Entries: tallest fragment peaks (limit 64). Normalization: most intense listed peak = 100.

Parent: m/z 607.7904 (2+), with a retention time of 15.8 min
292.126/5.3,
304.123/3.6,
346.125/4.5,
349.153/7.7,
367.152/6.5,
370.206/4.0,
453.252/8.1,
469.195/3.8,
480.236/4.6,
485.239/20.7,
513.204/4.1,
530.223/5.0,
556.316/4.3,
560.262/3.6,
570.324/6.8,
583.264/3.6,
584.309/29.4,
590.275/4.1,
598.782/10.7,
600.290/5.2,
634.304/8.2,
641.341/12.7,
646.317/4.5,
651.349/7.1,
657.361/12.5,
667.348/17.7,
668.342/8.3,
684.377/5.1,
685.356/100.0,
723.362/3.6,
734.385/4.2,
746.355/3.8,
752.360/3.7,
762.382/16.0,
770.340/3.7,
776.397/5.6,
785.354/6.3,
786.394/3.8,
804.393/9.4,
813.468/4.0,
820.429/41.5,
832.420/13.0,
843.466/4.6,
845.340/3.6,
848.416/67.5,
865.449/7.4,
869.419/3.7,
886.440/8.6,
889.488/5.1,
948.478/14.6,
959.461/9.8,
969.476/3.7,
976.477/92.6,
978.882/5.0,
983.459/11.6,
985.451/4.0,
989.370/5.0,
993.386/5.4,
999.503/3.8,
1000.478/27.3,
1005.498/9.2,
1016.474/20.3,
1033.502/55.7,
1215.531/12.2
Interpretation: DVNRVTYQGY
Posterior probability: 99%
Other possibilities: none
Mods: none
Elemental formula: C53H79N15O18
Explained intensity: 73%
Bond coverage: 8 of 9
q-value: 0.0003
Neutral mass: 1213.566 Da
Stretches of unproven order: D1-V2
Peak identities: 367.152 (y3), 530.223 (y4), 886.440 (y7), 1000.478 (y8), 485.239 (b4), 584.309 (b5), 685.356 (b6), 848.416 (b7), 976.477 (b8), 1033.502 (b9), 349.153 (y3-18), 513.204 (y4-17), 869.419 (y7-17), 983.459 (y8-17), 667.348 (b6-18), 668.342 (b6-17), 959.461 (b8-17), 480.236 (b8-17^2), 1016.474 (b9-17), 556.316 (a5), 657.361 (a6), 820.429 (a7), 948.478 (a8), 1005.498 (a9), 598.782 (precursor-18^2), 292.126 (YQ internal)

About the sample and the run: Material from Homo sapiens was analysed. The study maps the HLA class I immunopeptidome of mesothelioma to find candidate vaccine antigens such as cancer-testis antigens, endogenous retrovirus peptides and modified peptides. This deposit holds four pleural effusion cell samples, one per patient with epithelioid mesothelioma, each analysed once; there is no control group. Note that the peptides were measured with no protease digestion. MS/MS acquired on Bruker Daltonics timsTOF series.